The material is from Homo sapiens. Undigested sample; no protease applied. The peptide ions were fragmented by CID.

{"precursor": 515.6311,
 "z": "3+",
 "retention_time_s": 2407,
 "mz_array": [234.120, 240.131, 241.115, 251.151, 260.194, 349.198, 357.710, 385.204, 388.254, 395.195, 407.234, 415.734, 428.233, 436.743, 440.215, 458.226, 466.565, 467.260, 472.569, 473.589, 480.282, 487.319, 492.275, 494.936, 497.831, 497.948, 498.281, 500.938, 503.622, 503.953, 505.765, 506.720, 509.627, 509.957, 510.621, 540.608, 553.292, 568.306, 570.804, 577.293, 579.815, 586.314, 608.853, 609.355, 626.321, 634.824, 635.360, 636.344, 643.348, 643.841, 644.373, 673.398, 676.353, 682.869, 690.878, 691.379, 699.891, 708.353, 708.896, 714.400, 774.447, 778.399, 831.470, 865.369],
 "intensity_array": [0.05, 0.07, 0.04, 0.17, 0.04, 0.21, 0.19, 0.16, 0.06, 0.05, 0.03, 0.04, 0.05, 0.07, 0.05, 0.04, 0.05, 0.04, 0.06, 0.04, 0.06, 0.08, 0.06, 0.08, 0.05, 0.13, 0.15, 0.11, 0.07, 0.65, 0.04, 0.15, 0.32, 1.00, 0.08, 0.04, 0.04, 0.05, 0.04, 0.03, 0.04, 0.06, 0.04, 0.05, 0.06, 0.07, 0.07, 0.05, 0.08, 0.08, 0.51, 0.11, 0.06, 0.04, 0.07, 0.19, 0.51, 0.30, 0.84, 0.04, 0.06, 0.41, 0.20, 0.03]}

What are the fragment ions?
* 260.194 = y2 +LK
* 388.254 = y3 +Q
* 487.319 = y4 +V
* 673.398 = y5 +W
* 774.447 = y6 +T
* 831.470 = y7 +G
* 480.282 = y8++ +K
* 608.853 = y10++ +KE
* 644.373 = y11++ +A
* 708.896 = y12++ +E
* 586.314 = b5
* 714.400 = b6 +K
* 357.710 = b6++
* 436.743 = b8++ +GT
* 643.348 = b11++ +WVQ
* 699.891 = b12++ +L
* 407.234 = y7-H2O++
* 635.360 = y11-H2O++
* 240.131 = b2-H2O
* 241.115 = b2-NH3
* 568.306 = b5-H2O
* 349.198 = b6-NH3++
* 428.233 = b8-NH3++
* 570.804 = b10-NH3++
* 634.824 = b11-NH3++
* 690.878 = b12-H2O++
* 691.379 = b12-NH3++
* 509.627 = prec-H2O+++
* 509.957 = prec-NH3+++
* 458.226 = internal-EAKE
* 609.355 = y10++ iso1

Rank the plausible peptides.
KEAKEKGTWVQLK [confident, 99%]

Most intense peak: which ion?
m/z 509.957 is assigned as prec-NH3+++, that is, the whole peptide after loss of ammonia.

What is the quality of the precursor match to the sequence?
Theory gives m/z 515.6314; the error is then -0.5 ppm.